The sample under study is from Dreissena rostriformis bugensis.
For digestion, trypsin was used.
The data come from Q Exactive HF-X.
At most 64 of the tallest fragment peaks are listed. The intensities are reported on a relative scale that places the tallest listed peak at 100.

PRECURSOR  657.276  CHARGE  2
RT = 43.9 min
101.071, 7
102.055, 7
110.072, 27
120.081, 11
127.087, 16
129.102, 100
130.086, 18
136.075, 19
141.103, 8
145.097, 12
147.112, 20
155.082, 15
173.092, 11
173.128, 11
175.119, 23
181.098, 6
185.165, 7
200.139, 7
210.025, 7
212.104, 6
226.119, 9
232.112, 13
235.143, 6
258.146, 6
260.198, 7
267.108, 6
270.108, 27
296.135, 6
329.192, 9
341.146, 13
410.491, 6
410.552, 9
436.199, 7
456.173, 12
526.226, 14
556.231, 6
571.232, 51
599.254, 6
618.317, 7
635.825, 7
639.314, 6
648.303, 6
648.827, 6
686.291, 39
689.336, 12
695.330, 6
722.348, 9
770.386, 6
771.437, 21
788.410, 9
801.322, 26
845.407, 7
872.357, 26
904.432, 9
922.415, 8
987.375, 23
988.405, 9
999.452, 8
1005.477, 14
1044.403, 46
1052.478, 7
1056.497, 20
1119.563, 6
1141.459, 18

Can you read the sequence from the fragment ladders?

Precursor m/z 657.276 at 2+ works out to 1312.537 Da neutral mass.

y ladder as read from the C-terminus, with water plus a proton (19.018) as the base:
y1 175.119: +156.101 = R
y3 436.199: +261.080 = a gap that fits C(+57.02) + T, or M(+15.99) + N (order open)
y4 599.254: +163.055 = Y
y5 686.291: +87.037 = S
y6 801.322: +115.031 = D
y7 872.357: +71.035 = A
y8 987.375: +115.018 = D
y9 1044.403: +57.028 = G
y10 1141.459: +97.056 = P
Remainder from the last y ion to MH+: 172.09 = a gap that fits A + T (order open)

So far the sequence reads <172.09>PGDADSY<261.080>R, with masses in place of the unread parts.

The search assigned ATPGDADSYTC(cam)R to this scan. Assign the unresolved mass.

- AT: calculated 172.085, observed 172.09
- TC(cam): calculated 261.078, observed 261.080
Whole peptide: calculated 1312.535 Da, measured 1312.537.

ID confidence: 0.99
Peak assignments: [(571.232, "y10++"), (1044.403, "y9"), (686.291, "y5"), (270.108, "int. PGD"), (801.322, "y6"), (872.357, "y7"), (175.119, "y1"), (987.375, "y8"), (136.075, "immonium Y"), (1141.459, "y10"), (155.082, "b2-H2O"), (341.146, "int. PGDA"), (456.173, "int. PGDAD"), (145.097, "a2"), (173.092, "b2"), (436.199, "y3"), (599.254, "y4")]